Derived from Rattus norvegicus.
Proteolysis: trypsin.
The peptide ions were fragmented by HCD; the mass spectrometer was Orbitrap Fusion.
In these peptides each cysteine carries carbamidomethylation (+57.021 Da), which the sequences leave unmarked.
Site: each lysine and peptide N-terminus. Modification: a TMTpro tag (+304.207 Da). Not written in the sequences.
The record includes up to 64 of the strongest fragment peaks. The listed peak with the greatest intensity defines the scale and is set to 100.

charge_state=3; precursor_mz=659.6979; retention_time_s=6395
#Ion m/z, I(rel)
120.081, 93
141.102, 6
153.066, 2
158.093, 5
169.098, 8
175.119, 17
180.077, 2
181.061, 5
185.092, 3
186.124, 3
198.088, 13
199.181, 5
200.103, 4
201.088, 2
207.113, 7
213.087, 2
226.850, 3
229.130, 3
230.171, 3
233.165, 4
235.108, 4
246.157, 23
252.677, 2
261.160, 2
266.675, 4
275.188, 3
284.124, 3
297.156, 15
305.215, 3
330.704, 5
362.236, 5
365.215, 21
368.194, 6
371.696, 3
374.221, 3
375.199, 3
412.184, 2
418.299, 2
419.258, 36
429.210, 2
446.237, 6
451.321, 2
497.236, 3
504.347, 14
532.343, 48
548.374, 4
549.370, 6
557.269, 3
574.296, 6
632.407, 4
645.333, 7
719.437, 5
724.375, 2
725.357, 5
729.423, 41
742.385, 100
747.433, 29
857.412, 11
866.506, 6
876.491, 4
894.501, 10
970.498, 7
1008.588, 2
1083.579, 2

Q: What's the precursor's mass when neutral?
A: Result 1976.072 Da; calc: (m/z − 1.00728) × 3.

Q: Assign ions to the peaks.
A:
y1	175.119
y2	246.157
y3	375.199
y4	446.237
y5	574.296
y6	645.333
y7	742.385
y7(2+)	371.696
y8	857.412
y8(2+)	429.210
y9	970.498
y10	1083.579
b1	362.236
b2	419.258
b3	532.343
b5	747.433
b6	894.501
y1-NH3	158.093
y2-NH3	229.130
y5-NH3	557.269
y7-H2O	724.375
y7-NH3	725.357
b5-H2O	729.423
b6-H2O	876.491
a3	504.347
a5	719.437
a6	866.506
internal-PA-CO	141.102
internal-PA	169.098
internal-DP-CO	185.092
internal-AQ	200.103
internal-AE	201.088
internal-SF-CO	207.113
internal-DP	213.087
internal-FL-CO	233.165
internal-SF	235.108
internal-FL	261.160
internal-DPA	284.124
internal-PAQ	297.156
internal-PAQA	368.194
internal-DPAQ	412.184
internal-PAQAE	497.236
imm. F	120.081
whole tag	305.215

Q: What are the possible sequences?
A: GGLQSFLLDPAQAEAR - 0.99

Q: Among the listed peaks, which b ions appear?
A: b1, b2, b3, b5 and b6.

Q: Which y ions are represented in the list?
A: y1, y2, y3, y4, y5, y6, y7, y8, y9 and y10.